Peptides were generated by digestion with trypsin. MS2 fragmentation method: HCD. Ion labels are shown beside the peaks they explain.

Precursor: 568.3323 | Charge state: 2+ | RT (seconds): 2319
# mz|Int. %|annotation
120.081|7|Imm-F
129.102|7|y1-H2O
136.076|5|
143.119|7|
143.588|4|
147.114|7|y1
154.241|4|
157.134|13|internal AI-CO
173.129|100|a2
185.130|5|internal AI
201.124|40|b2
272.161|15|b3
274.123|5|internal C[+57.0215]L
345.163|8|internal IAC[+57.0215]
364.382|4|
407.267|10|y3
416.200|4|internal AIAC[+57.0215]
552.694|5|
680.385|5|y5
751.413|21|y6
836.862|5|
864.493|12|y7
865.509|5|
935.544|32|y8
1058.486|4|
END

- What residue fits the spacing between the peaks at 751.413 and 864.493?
  Peak-to-peak difference 113.080; matches leucine or isoleucine (L/I), residue mass 113.084.

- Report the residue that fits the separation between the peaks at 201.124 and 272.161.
  With a residue mass of 71.037, alanine (A) matches the gap of 71.037.

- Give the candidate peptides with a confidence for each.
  {"TVAIAC[+57.0215]LFIK": "high"}

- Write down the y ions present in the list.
  y1, y3, y5, y6, y7 and y8.

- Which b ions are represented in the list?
  b2 and b3.